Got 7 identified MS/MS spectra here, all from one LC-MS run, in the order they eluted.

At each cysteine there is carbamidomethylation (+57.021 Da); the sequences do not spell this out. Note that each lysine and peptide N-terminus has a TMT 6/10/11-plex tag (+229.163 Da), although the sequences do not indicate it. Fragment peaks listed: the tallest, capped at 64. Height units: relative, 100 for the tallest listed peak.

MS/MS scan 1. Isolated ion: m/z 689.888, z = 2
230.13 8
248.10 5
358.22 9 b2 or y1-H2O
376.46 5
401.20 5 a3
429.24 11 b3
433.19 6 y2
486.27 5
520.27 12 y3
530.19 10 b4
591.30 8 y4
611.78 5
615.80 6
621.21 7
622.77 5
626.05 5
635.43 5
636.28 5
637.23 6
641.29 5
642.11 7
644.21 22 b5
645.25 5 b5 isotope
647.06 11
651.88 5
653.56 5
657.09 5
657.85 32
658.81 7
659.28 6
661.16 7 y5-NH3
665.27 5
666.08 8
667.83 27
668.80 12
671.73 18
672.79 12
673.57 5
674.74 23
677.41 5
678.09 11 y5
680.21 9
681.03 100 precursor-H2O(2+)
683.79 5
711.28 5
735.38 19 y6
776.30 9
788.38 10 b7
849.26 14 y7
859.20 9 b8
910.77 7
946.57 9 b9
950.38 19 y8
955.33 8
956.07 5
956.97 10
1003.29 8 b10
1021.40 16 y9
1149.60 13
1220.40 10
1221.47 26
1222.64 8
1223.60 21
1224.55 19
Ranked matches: {"GAATNGSASGK": "99%"}
Chemical formula: C51[13C]8H101N15[15N]2O20
Cleavages seen: 9 of 10
Source protein: Replication termination factor 2 (Rtf2, Q99K95)
Species: Mus musculus

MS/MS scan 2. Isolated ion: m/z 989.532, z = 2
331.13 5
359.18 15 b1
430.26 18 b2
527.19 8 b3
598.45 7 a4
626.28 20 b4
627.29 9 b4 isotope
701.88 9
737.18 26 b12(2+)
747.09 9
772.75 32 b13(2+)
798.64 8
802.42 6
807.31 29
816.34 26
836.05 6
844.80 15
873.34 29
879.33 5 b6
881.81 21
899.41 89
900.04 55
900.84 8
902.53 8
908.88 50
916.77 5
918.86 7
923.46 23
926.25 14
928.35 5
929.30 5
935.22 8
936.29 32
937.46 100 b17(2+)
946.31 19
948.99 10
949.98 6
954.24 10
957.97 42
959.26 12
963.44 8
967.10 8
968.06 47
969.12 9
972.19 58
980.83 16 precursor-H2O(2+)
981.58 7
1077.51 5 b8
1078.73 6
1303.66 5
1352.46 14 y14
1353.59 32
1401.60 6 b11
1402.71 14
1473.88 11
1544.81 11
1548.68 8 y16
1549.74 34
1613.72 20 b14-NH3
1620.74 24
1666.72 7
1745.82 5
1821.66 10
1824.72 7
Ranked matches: {"EAPVPRPTPQVAASGGQS": "98%"}
Chemical formula: C82[13C]4H141N24[15N]O28
Cleavages seen: 10 of 17
Source protein: Serine/threonine-protein phosphatase 2A 56 kDa regulatory subunit beta isoform (Ppp2r5b, Q6PD28)
Species: Mus musculus

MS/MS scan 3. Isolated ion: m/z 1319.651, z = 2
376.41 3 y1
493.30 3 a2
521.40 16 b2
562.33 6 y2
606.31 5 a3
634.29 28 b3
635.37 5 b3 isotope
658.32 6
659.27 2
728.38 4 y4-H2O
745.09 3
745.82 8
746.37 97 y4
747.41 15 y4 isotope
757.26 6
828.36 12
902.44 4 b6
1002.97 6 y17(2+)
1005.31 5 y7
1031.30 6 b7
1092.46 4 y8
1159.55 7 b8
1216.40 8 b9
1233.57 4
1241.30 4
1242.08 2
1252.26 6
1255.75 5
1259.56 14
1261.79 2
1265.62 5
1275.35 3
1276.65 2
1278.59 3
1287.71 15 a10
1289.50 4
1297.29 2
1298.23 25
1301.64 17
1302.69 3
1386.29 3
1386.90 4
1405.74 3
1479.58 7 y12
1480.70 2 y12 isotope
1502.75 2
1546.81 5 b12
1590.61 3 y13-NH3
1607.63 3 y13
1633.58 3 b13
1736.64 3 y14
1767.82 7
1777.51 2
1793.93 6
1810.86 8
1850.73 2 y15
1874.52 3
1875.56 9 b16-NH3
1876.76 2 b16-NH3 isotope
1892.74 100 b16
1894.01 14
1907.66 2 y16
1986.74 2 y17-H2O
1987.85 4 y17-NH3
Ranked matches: {"QYLPGNEQGVACSGSDPSWK": "99%"}
Chemical formula: C109[13C]8H178N28[15N]2O37S
Cleavages seen: 13 of 19
Source protein: Probable cytosolic iron-sulfur protein assembly protein CIAO1 (Ciao1, Q99KN2)
Species: Mus musculus

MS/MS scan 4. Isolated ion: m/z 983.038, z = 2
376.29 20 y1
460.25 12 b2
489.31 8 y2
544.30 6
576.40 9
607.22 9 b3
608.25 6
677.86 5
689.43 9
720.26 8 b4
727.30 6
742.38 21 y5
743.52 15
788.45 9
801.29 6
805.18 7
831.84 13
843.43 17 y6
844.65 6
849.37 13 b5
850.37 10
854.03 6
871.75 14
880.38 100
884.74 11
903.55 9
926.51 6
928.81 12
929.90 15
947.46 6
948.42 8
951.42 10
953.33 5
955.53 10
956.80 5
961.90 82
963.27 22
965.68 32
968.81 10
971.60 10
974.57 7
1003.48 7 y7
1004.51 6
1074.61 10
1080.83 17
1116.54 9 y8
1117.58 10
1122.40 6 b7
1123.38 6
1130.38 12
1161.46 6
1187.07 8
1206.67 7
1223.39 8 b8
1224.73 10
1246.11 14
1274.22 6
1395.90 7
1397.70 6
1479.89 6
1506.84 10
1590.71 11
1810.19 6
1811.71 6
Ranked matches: {"DDFIELCTPGVIK": "99%"}
Chemical formula: C83[13C]8H147N17[15N]2O26S
Cleavages seen: 9 of 12
Source protein: Glucocorticoid receptor (Nr3c1, P06537)
Species: Mus musculus

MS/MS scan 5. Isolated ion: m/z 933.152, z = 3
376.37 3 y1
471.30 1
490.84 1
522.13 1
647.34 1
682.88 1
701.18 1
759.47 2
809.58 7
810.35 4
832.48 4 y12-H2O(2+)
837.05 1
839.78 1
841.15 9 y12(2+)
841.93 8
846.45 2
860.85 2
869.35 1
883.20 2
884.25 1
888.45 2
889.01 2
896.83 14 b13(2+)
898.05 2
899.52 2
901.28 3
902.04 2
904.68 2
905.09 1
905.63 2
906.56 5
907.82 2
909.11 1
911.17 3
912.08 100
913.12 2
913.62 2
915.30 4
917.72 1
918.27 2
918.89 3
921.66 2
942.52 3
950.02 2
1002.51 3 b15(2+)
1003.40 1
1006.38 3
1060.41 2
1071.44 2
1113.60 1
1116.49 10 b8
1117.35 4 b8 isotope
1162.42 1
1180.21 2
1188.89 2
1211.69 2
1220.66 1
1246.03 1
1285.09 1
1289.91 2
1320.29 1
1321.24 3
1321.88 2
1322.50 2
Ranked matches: {"QIGENETDERFQDVLM(+15.99)SLAK": "99%"}
Chemical formula: C114[13C]8H199N29[15N]2O41S
Cleavages seen: 4 of 19
Source protein: Talin-2 (Tln2, Q71LX4)
Species: Mus musculus

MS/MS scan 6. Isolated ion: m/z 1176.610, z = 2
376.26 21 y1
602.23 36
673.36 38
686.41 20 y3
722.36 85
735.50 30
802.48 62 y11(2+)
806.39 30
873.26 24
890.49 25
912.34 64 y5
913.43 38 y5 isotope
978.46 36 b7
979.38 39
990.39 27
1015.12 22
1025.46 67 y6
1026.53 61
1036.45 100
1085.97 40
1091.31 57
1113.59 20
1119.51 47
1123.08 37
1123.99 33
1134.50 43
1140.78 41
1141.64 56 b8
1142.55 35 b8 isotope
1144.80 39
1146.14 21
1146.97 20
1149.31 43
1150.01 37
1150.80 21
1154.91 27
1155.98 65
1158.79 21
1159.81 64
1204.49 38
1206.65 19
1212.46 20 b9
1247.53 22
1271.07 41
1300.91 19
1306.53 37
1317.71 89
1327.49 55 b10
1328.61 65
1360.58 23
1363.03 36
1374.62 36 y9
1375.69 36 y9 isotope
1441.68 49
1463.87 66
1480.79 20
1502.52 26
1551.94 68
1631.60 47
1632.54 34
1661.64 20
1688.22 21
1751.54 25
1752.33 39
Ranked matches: {"VISYGNDYADLPEYFK": "99%"}
Chemical formula: C105[13C]8H164N20[15N]2O32
Cleavages seen: 8 of 15
Source protein: Protein FAM118B (Fam118b, Q8C569)
Species: Mus musculus

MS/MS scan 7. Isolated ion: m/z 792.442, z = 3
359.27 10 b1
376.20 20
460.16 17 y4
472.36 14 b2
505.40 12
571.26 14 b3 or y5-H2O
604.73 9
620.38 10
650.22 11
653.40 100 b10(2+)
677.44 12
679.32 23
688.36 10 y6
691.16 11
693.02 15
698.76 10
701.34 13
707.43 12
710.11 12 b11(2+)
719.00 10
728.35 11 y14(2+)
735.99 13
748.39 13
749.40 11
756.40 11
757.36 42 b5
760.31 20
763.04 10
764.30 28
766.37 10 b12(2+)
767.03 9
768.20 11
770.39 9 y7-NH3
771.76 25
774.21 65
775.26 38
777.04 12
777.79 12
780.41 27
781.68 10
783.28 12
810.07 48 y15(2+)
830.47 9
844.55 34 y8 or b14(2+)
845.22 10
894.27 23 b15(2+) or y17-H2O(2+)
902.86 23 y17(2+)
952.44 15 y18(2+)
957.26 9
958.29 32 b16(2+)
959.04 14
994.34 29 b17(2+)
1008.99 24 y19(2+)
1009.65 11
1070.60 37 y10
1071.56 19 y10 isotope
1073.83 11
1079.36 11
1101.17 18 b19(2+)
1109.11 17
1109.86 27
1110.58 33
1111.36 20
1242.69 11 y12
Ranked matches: {"ELVGEYGRGDLIGVVEALTR": "99%"}
Chemical formula: C102[13C]4H176N27[15N]O33
Cleavages seen: 13 of 19
Source protein: Patatin-like phospholipase domain-containing protein 6 (Pnpla6, Q3TRM4)
Species: Mus musculus

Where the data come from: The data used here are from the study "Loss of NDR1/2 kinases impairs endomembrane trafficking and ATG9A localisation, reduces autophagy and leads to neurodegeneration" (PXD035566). organism=Mus musculus. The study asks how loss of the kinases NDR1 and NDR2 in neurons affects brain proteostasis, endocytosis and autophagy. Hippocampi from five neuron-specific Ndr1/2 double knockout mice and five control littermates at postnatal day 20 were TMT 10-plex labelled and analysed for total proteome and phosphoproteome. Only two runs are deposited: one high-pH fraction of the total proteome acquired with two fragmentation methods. Cleavage enzyme: trypsin. These are CID spectra acquired on Orbitrap Eclipse. Low-resolution MS/MS; allow 0.5 m/z on fragment masses.